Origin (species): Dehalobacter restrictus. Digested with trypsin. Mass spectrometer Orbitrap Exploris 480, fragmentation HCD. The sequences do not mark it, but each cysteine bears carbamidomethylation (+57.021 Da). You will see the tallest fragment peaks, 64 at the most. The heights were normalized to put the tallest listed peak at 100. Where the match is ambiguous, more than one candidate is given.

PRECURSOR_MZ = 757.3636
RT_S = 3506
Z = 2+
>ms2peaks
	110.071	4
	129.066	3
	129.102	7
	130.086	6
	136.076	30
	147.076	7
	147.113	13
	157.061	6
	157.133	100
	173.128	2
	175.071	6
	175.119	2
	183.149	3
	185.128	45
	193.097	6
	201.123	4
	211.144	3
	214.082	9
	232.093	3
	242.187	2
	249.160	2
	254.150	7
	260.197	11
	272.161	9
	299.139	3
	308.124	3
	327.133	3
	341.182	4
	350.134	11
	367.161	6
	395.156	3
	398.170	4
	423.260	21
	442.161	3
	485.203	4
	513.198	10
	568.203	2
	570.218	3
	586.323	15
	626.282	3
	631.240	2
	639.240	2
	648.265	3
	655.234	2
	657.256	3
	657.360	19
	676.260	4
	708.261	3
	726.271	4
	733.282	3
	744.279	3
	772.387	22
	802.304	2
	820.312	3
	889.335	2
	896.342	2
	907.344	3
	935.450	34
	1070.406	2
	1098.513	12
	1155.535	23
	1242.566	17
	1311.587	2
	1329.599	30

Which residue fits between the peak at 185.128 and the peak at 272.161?
Difference 87.033, in line with serine (S) (residue mass 87.032).

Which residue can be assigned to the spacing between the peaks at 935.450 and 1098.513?
The spacing of 163.063 matches tyrosine (Y), whose residue mass is 163.063.

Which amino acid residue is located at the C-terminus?
The residue is lysine (K).

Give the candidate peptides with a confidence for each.
- ALSSGYYDAYYLK [very high]

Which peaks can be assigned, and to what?
129.102 y(1)-H2O, 130.086 y(1)-NH3, 136.076 imm Y, 147.076 internal SS-CO, 147.113 y(1), 157.061 internal SS-H2O, 157.133 a(2), 173.128 internal LS-CO, 175.071 internal SS, 185.128 b(2), 201.123 internal LS, 214.082 internal SSG-H2O, 232.093 internal SSG, 242.187 y(2)-H2O, 254.150 b(3)-H2O, 260.197 y(2), 272.161 b(3), 299.139 internal YY-CO, 308.124 internal SGY, 327.133 internal YY, 341.182 b(4)-H2O, 350.134 internal YDA, 395.156 internal SSGY, 398.170 internal AYY, 423.260 y(3), 442.161 internal YYD, 513.198 internal YYDA, 586.323 y(4), 657.360 y(5), 772.387 y(6), 935.450 y(7), 1098.513 y(8), 1155.535 y(9), 1242.566 y(10), 1311.587 y(11)-H2O, 1329.599 y(11)

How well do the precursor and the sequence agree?
The computed m/z is 757.3641; the error is therefore -0.7 ppm.

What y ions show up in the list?
y1, y2, y3, y4, y5, y6, y7, y8, y9, y10 and y11.

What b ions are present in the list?
b2 and b3.